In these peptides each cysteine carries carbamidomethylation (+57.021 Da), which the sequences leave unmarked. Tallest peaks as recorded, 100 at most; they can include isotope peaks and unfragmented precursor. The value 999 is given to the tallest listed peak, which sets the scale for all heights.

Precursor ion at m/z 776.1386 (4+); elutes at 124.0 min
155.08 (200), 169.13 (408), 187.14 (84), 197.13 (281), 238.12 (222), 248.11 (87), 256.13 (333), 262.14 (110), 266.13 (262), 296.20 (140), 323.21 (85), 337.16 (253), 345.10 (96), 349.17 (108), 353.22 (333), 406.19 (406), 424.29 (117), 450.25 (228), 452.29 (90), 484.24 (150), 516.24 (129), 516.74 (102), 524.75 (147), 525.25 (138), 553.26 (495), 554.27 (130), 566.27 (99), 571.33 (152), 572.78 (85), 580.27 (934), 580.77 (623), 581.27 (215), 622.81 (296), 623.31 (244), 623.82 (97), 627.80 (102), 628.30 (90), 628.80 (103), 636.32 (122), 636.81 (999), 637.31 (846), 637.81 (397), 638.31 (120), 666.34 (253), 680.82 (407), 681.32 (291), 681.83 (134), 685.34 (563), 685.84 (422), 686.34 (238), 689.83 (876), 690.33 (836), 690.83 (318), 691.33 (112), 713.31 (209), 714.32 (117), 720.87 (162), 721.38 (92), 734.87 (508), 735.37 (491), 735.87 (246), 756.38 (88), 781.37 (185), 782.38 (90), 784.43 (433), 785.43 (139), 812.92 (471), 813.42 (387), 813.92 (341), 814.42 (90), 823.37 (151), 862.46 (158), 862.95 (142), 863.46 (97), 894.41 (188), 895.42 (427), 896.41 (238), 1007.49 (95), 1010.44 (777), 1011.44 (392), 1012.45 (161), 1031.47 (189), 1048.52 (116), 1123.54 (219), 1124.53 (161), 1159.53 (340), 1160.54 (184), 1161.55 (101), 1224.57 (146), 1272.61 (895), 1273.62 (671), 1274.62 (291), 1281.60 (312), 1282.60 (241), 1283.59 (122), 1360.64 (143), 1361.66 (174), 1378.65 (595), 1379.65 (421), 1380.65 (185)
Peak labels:
  262.14 y2 +DK
  349.17 y3 +S
  406.19 y4 +G
  553.26 y5 +F
  666.34 y6 +I
  781.37 y7 +D
  895.42 y8 +N
  1010.44 y9 +D
  1123.54 y10 +I
  1224.57 y11 +T
  1281.60 y12 +G
  1378.65 y13 +P
  689.83 y13(2+)
  266.13 b3 +GAH
  337.16 b4 +A
  450.25 b5 +L
  636.32 b6 +W
  894.41 b8 +EE
  1031.47 b9 +H
  516.24 b9(2+)
  1159.53 b10 +Q
  580.27 b10(2+)
  1272.61 b11 +I
  636.81 b11(2+)
  685.34 b12(2+) +P
  734.87 b13(2+) +V
  812.92 b15(2+) +VG
  1360.64 y13-18
  680.82 y13-18(2+)
  248.11 b3-18
  627.80 b11-18(2+)
  155.08 int(PG)
  169.13 int(PV-28)
  197.13 int(PV)
  238.12 int(PGT-18)
  256.13 int(PGT)
  296.20 int(PVV)
  345.10 int(DND)
  353.22 int(PVVG)
  452.29 int(PVVGV)
  484.24 int(PGTID)
  516.74 b9(2+)+i
  554.27 y5+i
  580.77 b10(2+)+i
  581.27 b10(2+)+2i
  637.31 b11(2+)+i
  637.81 b11(2+)+2i
  638.31 b11(2+)+3i
  681.32 y13-18(2+)+i
  681.83 y13-18(2+)+2i
  690.33 y13(2+)+i
  690.83 y13(2+)+2i
  691.33 y13(2+)+3i
  735.37 b13(2+)+i
  735.87 b13(2+)+2i
  782.38 y7+i
  813.42 b15(2+)+i
  813.92 b15(2+)+2i
  814.42 b15(2+)+3i
  896.41 y8+i
  1011.44 y9+i
  1012.45 y9+2i
  1124.53 y10+i
  1160.54 b10+i
  1161.55 b10+2i
  1273.62 b11+i
  1274.62 b11+2i
  1282.60 y12+i
  1283.59 y12+2i
  1361.66 y13-18+i
  1379.65 y13+i
  1380.65 y13+2i
Top candidate: GAHALWEEHQIPVVGVPGTIDNDIFGSDK
How sure: secure
Formula: C139H209N37O44
Calculated mass: 3100.5254 Da
Error: -0.0 ppm
Intensity explained: 84%
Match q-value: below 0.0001
Source protein: ATP-dependent 6-phosphofructokinase (pfkA, A0A1Z3N4X1)
Position in protein: 115-143
Organism: Bdellovibrio bacteriovorus
Observed mass: 3100.525 Da
Order not shown by the fragments: G1-H3, V14-G15, D28-K29

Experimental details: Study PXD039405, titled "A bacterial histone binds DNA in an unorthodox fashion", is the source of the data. Sample details: organism: Bdellovibrio bacteriovorus; material: cells; extract: whole cell extract; method: Q Exactive, HCD, 120 min gradient. The enzyme used for digestion was trypsin. The spectra were recorded with HCD fragmentation.